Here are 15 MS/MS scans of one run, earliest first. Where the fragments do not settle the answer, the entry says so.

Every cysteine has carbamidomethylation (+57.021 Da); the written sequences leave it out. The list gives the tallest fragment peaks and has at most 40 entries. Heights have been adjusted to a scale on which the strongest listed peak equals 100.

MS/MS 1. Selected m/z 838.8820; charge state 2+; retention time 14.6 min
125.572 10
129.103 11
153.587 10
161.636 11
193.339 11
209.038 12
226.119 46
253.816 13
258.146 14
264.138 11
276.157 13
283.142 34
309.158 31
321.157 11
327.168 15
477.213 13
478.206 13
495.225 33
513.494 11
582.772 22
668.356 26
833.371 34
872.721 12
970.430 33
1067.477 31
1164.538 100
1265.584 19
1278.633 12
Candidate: EGPQTPPHGGGEQEEK
Confidence in the match: 90%
Intensity explained: 71%; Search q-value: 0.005; Taxon: Kuenenia stuttgartiensis
Assignments: {"y1-H2O": 129.103, "internal PQ": 226.119, "y2-H2O": 258.146, "y2": 276.157, "internal GPQ": 283.142, "internal PQT-H2O": 309.158, "internal PQT": 327.168, "b5-H2O": 495.225, "y11++": 582.772, "y8": 833.371, "y9": 970.430, "y10": 1067.477, "y11": 1164.538, "y12": 1265.584}

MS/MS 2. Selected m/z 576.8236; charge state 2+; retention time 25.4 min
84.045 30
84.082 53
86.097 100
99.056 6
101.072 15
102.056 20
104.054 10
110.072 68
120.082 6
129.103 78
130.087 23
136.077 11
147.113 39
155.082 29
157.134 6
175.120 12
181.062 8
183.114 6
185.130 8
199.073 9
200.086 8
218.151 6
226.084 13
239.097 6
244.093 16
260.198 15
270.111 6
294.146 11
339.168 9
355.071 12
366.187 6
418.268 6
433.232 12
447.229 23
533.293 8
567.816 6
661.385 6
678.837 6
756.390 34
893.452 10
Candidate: RIEELDHLK
Confidence in the match: 90%
Intensity explained: 66%; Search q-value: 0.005; Taxon: Kuenenia stuttgartiensis
Assignments: {"E-H2O immonium": 84.045, "K-NH3 immonium": 84.082, "L/I immonium": 86.097, "E immonium": 102.056, "H immonium": 110.072, "y1-H2O": 129.103, "y1-NH3": 130.087, "y1": 147.113, "y2": 260.198, "b7++": 447.229, "prec-H2O++": 567.816, "b6": 756.390, "b7": 893.452}

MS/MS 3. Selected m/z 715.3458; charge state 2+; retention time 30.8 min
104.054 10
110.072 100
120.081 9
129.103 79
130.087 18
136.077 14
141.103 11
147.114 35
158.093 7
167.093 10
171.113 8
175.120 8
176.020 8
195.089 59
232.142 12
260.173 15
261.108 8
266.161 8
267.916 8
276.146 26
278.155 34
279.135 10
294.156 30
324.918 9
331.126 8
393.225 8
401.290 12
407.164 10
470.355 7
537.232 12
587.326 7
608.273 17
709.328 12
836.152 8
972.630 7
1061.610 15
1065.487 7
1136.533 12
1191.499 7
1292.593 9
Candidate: HGVVDNSIASGDMK
Confidence in the match: 99%
Intensity explained: 69%; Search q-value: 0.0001
Assignments: {"M immonium": 104.054, "H immonium": 110.072, "y1-H2O": 129.103, "y1-NH3": 130.087, "y1": 147.114, "a2": 167.093, "b2": 195.089, "a3": 266.161, "b3-H2O": 276.146, "y2": 278.155, "b3": 294.156, "internal ASGD": 331.126, "b4": 393.225, "y5": 537.232, "y6": 608.273, "b7": 709.328, "y11": 1136.533}

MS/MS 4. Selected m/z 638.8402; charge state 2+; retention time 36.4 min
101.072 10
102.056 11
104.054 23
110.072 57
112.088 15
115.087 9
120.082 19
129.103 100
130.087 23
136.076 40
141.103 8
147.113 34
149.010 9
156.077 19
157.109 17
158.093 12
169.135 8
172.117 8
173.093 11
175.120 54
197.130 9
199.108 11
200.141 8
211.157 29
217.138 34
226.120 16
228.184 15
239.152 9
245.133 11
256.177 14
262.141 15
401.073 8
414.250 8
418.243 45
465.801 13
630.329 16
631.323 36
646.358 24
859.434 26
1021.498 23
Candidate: RVPYDIDATAR
Confidence in the match: 90%
Intensity explained: 40%; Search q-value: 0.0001
Assignments: {"R-NH3 immonium": 112.088, "Y immonium": 136.076, "y1-H2O": 157.109, "y1-NH3": 158.093, "y1": 175.120, "a2": 228.184, "b2-NH3": 239.152, "b2": 256.177, "y4": 418.243, "prec-NH3++": 630.329, "b5": 631.323, "y6": 646.358, "b7": 859.434, "y9": 1021.498}

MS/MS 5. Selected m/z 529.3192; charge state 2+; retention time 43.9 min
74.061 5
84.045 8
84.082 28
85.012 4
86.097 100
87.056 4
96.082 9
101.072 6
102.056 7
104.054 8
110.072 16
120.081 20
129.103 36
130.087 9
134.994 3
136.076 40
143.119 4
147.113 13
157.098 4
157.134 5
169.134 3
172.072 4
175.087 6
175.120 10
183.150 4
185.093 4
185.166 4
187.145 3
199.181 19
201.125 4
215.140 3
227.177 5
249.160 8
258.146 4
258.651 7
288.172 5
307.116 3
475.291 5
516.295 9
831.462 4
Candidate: IIENISLQK
Confidence in the match: 90%
Intensity explained: 56%; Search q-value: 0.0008
Assignments: {"E-H2O immonium": 84.045, "K-NH3 immonium": 84.082, "L/I immonium": 86.097, "N immonium": 87.056, "Q immonium": 101.072, "E immonium": 102.056, "y1-H2O": 129.103, "y1-NH3": 130.087, "y1": 147.113, "a2": 199.181, "b2": 227.177, "y2-NH3": 258.146, "y4": 475.291, "y7": 831.462}

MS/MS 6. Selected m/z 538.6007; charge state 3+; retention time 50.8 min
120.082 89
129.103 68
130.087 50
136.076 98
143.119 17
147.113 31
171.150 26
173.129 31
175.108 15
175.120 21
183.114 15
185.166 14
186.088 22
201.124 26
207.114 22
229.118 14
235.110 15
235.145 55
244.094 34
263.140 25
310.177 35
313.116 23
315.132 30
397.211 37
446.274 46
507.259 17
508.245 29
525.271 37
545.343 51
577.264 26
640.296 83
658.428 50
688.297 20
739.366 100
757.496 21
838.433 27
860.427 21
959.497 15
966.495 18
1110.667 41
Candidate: YVANEAGAVVDQSYK
Confidence in the match: 99%
Intensity explained: 60%; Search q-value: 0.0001
Assignments: {"y1-H2O": 129.103, "y1-NH3": 130.087, "Y immonium": 136.076, "y1": 147.113, "internal AN": 186.088, "a2": 235.145, "internal NE": 244.094, "b2": 263.140, "y2": 310.177, "internal ANE": 315.132, "y3": 397.211, "y4-H2O": 507.259, "y4-NH3": 508.245, "y4": 525.271, "b5": 577.264, "y5": 640.296, "b7-NH3": 688.297, "y6": 739.366, "y7": 838.433, "y9": 966.495}

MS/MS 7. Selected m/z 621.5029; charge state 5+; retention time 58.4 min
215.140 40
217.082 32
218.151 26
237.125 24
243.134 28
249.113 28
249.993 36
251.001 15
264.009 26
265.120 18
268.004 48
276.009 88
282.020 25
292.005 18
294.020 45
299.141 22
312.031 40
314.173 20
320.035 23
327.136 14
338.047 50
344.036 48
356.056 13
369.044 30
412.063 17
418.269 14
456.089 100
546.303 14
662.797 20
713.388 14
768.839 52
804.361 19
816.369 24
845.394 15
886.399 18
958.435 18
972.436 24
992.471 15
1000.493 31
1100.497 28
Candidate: LSESPSHGKPVITYAPDSHGSEDYMSLAK
Confidence in the match: 60%
Assignments: {"y2": 218.151, "y4": 418.269, "y12++": 662.797, "y14++": 768.839, "y15++": 804.361, "y10": 1100.497}

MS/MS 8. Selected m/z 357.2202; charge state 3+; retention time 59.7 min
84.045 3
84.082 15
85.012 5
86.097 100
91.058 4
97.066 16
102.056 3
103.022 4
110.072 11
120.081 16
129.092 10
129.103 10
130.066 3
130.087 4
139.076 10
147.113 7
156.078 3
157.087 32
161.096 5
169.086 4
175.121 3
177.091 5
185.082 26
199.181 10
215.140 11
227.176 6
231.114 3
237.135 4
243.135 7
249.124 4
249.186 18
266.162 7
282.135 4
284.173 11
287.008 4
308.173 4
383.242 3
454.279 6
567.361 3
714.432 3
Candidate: ILEFLAVHK
Confidence in the match: 99%
Intensity explained: 60%; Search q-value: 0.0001
Assignments: {"E-H2O immonium": 84.045, "K-NH3 immonium": 84.082, "L/I immonium": 86.097, "E immonium": 102.056, "H immonium": 110.072, "F immonium": 120.081, "y1-H2O": 129.103, "y1-NH3": 130.087, "y1": 147.113, "a2": 199.181, "internal LE-CO": 215.140, "b2": 227.176, "internal VH": 237.135, "internal LE": 243.135, "y2-H2O": 266.162, "y2": 284.173, "internal AVH": 308.173, "y3": 383.242, "y4": 454.279, "y5": 567.361, "y6": 714.432}

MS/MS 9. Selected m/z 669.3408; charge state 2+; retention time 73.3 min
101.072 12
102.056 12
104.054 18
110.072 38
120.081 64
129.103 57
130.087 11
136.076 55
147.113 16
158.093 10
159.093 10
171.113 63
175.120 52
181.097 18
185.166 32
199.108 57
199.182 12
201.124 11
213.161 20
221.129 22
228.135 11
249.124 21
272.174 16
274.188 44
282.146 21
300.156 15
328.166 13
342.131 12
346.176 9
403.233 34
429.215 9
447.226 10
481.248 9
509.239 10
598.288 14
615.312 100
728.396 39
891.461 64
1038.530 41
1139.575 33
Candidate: TPTFYIPDEVR
Confidence in the match: 99%
Intensity explained: 75%; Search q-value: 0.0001; Taxon: Kuenenia stuttgartiensis
Assignments: {"E immonium": 102.056, "F immonium": 120.081, "Y immonium": 136.076, "y1-NH3": 158.093, "a2": 171.113, "y1": 175.120, "b2-H2O": 181.097, "b2": 199.108, "internal TF-CO": 221.129, "internal TF": 249.124, "y2": 274.188, "b3-H2O": 282.146, "b3": 300.156, "internal PTF-H2O": 328.166, "internal PDE": 342.131, "internal PTF": 346.176, "y3": 403.233, "b4-H2O": 429.215, "b4": 447.226, "internal PTFY": 509.239, "y5-NH3": 598.288, "y5": 615.312, "y6": 728.396, "y7": 891.461, "y8": 1038.530, "y9": 1139.575}

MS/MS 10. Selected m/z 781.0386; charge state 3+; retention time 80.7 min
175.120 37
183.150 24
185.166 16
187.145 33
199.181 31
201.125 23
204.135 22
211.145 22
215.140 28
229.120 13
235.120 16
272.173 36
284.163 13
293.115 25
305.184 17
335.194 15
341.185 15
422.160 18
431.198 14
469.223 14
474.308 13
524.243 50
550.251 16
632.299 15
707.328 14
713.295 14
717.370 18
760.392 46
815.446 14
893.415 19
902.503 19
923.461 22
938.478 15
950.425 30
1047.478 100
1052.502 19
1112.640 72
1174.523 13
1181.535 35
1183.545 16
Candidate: KEYEPIYEELPGWQEDTSK
Confidence in the match: 99%
Intensity explained: 43%; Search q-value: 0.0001; Taxon: Kuenenia stuttgartiensis
Assignments: {"y3": 335.194, "internal EYE": 422.160, "internal PGWQ": 469.223, "y9++": 524.243, "b4": 550.251, "internal PIYEE": 632.299, "y6": 707.328, "internal PGWQED": 713.295, "b6": 760.392, "y7": 893.415, "b7": 923.461, "y8": 950.425, "y9": 1047.478, "b8": 1052.502, "b9": 1181.535}

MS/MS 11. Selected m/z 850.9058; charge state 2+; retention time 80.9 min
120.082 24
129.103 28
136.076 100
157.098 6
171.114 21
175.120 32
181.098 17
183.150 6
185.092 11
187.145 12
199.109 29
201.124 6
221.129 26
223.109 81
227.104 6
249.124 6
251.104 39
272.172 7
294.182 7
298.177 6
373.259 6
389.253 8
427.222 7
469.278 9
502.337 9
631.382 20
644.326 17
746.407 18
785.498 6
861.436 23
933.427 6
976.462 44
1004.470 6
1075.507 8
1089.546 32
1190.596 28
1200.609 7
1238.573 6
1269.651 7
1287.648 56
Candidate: SYYPTIDDDEITIR
Confidence in the match: 99%
Intensity explained: 73%; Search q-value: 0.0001; Taxon: Kuenenia stuttgartiensis
Assignments: {"Y immonium": 136.076, "internal PT-CO": 171.114, "y1": 175.120, "internal PT-H2O": 181.098, "internal PT": 199.109, "a2": 223.109, "b2": 251.104, "y3": 389.253, "internal PTID": 427.222, "y4": 502.337, "y5": 631.382, "y11++": 644.326, "y6": 746.407, "y7": 861.436, "y8": 976.462, "y9": 1089.546, "y10": 1190.596, "y11": 1287.648}

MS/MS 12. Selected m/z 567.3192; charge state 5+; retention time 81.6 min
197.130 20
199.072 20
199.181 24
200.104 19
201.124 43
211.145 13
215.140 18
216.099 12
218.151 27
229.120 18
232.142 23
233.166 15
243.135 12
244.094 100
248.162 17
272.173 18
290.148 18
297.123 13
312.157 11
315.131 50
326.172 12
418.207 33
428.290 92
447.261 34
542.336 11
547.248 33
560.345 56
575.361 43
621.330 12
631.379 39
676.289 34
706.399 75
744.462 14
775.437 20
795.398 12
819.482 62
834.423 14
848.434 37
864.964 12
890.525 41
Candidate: LNHTESLLDKGKPDEALVQLALAQTK
Confidence in the match: 90%
Intensity explained: 17%; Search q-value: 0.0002
Assignments: {"y2": 248.162, "y4": 447.261, "y5-H2O": 542.336, "y5": 560.345, "b17+++": 621.330, "y6": 631.379, "y7": 744.462, "b7": 795.398}

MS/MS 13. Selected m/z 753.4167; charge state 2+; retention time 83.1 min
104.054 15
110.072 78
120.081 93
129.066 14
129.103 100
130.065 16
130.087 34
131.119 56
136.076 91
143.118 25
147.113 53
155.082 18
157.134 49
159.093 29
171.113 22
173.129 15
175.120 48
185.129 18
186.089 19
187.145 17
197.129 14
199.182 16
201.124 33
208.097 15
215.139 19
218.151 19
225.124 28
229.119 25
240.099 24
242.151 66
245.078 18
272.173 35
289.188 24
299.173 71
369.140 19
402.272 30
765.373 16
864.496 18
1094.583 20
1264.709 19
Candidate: IQGLTESDFILAAK
Confidence in the match: 99%
Intensity explained: 43%; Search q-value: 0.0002; Taxon: Kuenenia stuttgartiensis
Assignments: {"F immonium": 120.081, "y1-H2O": 129.103, "y1-NH3": 130.087, "y1": 147.113, "y2-NH3": 201.124, "y2": 218.151, "b2-NH3": 225.124, "b2": 242.151, "y3": 289.188, "b3": 299.173, "y4": 402.272, "y10": 1094.583}

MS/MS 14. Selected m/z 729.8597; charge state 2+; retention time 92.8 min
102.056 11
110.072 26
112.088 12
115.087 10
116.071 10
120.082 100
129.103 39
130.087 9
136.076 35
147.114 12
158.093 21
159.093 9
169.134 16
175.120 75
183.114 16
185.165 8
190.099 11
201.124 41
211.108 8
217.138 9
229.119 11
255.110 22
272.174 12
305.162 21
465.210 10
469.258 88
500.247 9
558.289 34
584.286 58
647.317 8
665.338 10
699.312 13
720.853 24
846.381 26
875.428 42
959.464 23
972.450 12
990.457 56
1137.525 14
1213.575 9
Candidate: EVDRLFDDFFR
Confidence in the match: 99%
Intensity explained: 73%; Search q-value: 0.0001
Assignments: {"a1": 102.056, "R-NH3 immonium": 112.088, "F immonium": 120.082, "y1-NH3": 158.093, "y1": 175.120, "a2": 201.124, "b2-H2O": 211.108, "b2": 229.119, "y2-NH3": 305.162, "y3": 469.258, "b4": 500.247, "y8++": 558.289, "y4": 584.286, "y10++": 665.338, "y5": 699.312, "prec-H2O++": 720.853, "y6": 846.381, "b7": 875.428, "y7": 959.464, "b8-H2O": 972.450, "b8": 990.457, "b9": 1137.525, "y9-NH3": 1213.575}

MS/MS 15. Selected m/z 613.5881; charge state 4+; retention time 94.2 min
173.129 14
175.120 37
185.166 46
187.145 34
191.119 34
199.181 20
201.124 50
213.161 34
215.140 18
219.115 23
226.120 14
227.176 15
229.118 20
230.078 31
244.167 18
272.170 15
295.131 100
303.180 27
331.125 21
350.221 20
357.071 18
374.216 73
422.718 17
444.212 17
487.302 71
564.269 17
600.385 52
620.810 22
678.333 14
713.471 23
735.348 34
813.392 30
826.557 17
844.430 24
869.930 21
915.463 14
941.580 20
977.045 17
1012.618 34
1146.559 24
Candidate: GVNDISGNREFLHADLLLLAAGR
Confidence in the match: 90%
Intensity explained: 37%; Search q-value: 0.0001; Taxon: Kuenenia stuttgartiensis
Assignments: {"y1": 175.120, "y3": 303.180, "y4": 374.216, "y5": 487.302, "y6": 600.385, "y7": 713.471, "b15++": 813.392, "y8": 826.557, "b16++": 869.930, "y9": 941.580, "y18++": 977.045, "y10": 1012.618}

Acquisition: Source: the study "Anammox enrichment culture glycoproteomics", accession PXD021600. Species in the dataset: Candidatus Kuenenia stuttgartensis and Candidatus Brocadia sapporoensis. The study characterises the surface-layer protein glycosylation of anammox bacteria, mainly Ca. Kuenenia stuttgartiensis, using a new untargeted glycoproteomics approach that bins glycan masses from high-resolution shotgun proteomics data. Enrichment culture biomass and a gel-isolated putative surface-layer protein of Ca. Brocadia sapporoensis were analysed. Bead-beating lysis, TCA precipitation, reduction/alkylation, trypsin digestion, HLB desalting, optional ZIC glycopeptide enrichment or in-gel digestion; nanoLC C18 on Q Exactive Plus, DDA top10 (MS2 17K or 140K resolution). Sample details: material: enrichment culture biomass. Protein digestion was performed with trypsin. The experiment used HCD for fragmentation.